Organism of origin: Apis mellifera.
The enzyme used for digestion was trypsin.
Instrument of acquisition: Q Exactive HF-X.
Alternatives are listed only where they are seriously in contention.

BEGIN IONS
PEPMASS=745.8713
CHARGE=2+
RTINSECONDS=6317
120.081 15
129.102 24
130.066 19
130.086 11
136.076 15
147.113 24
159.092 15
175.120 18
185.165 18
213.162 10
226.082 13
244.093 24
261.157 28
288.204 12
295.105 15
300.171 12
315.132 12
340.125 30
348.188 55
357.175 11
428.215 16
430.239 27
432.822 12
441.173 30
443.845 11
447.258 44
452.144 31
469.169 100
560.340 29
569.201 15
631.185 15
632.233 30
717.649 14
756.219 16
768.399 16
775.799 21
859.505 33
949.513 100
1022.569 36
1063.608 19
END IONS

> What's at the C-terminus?
K = lysine.

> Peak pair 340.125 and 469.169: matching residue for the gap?
Difference 129.044, in line with glutamate (E) (residue mass 129.043).

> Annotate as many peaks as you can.
129.102 y1-H2O, 130.086 y1-NH3, 136.076 imm(Y), 147.113 y1, 159.092 imm(W), 185.165 internal IV-CO, 213.162 internal IV, 226.082 b2, 244.093 internal NE, 261.157 y2, 300.171 internal IW, 340.125 b3, 348.188 y3, 441.173 a4, 447.258 y4, 452.144 b4-NH3, 469.169 b4, 560.340 y5, 632.233 b5, 859.505 y7, 1022.569 y8

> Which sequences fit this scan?
(-17.03)-QNNEYIWIVSNK (high)

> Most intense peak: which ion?
m/z 469.169 corresponds to b4, i.e. the first 4 residues (QNNE), charge 1+.

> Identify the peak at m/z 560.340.
The peak at m/z 560.340 is the ion y5, which here means the last 5 residues (IVSNK), charge 1+.

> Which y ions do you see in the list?
y1, y2, y3, y4, y5, y7 and y8.

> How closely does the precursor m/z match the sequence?
By calculation the m/z is 745.8673, which means an error of +5.3 ppm.